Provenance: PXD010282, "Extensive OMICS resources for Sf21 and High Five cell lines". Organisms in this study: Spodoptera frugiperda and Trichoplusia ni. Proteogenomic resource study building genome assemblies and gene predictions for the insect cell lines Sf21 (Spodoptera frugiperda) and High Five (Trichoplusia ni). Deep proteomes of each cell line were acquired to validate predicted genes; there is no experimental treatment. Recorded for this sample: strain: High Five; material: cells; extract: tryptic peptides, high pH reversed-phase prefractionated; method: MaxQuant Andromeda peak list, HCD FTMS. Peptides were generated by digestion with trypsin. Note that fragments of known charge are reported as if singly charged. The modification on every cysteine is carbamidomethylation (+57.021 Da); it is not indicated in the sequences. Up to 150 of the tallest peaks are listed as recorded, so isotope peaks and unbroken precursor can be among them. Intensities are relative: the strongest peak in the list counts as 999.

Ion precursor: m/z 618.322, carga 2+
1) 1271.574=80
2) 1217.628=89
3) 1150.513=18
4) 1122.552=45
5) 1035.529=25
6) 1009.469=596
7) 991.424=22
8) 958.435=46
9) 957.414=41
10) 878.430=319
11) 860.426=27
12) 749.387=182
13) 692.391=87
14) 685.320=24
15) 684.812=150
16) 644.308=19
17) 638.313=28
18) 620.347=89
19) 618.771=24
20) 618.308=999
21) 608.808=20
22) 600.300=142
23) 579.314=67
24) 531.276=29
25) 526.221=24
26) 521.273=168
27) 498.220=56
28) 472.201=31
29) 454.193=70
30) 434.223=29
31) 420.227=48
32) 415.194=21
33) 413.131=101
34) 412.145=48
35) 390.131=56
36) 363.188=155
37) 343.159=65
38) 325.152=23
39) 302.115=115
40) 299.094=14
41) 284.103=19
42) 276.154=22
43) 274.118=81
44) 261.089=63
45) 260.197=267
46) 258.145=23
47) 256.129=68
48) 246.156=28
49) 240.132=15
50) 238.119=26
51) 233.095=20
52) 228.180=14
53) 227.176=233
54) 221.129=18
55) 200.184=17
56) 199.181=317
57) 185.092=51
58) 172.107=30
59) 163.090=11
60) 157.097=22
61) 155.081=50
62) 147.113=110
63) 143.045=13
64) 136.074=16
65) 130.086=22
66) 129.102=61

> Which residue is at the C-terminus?
The residue is lysine (K).

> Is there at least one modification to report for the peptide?
No reportable modification.

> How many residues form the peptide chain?
It has 10 residues.

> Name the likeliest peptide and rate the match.
LLMEEVTCLK
Certainty: almost certain

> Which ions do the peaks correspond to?
  147.113 y1
  260.197 y2
  420.227 y3
  521.273 y4
  620.347 y5
  749.387 y6
  878.430 y7
  1009.469 y8
  1122.552 y9
  227.176 b2
  129.102 y1-H2O
  130.086 y1-NH3
  860.426 y7-H2O
  958.435 b8-H2O
  199.181 a2
  233.095 int ME-CO
  261.089 int ME
  390.131 int MEE
  200.184 a2 isotope
  228.180 b2 isotope

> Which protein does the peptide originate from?
Shootin-1-like (LOC113494772, A0A7E5VL72, Trichoplusia ni), residues 275 to 284.

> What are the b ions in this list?
b2.